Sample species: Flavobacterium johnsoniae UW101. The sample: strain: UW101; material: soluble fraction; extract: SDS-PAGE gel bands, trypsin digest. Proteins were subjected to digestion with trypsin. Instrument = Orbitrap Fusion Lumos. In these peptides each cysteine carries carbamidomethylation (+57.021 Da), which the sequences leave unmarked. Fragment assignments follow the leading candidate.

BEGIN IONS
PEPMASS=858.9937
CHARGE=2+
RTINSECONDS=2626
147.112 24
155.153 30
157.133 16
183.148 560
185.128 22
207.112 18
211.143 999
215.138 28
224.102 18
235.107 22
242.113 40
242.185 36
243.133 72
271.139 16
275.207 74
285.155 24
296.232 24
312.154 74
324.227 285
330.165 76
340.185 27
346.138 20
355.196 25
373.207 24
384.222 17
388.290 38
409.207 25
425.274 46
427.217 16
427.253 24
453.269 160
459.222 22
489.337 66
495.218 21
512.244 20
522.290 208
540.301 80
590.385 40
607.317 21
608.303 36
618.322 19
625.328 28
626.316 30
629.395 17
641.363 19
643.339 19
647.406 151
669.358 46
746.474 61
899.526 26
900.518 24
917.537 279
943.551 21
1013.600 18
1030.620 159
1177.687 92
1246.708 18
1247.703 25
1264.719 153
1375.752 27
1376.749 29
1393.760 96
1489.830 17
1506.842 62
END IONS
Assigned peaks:
* 147.112 = y1
* 157.133 = internal AL-CO
* 183.148 = a2
* 185.128 = internal AL
* 207.112 = internal SF-CO
* 211.143 = b2
* 215.138 = internal TL
* 235.107 = internal SF
* 242.185 = internal LK
* 243.133 = internal LE
* 271.139 = internal GNV
* 275.207 = y2
* 285.155 = internal LGN
* 296.232 = a3
* 312.154 = internal LES-H2O
* 324.227 = b3
* 330.165 = internal LES
* 373.207 = internal GTTL
* 384.222 = internal LGNV
* 388.290 = y3
* 425.274 = a4
* 453.269 = b4
* 489.337 = y4
* 522.290 = b5-H2O
* 540.301 = b5
* 590.385 = y5
* 629.395 = y6-H2O
* 647.406 = y6
* 669.358 = b6-H2O
* 746.474 = y7
* 899.526 = y9-H2O
* 900.518 = y9-NH3
* 917.537 = y9
* 1013.600 = y10-NH3
* 1030.620 = y10
* 1177.687 = y11
* 1246.708 = y12-H2O
* 1247.703 = y12-NH3
* 1264.719 = y12
* 1375.752 = y13-H2O
* 1376.749 = y13-H2O 13C
* 1393.760 = y13
* 1489.830 = y14-NH3
* 1506.842 = y14
Top hit: [+26.0157]-LALESFLGNVGTTLKK
Confidence: very likely, 90%
Modifications: an acetaldehyde adduct on the N-terminus; Calculated mass: 1715.9822 Da; Precursor mass error: -5.4 ppm; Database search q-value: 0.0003; Residues whose order the peaks leave open: L1-A2, G8-N9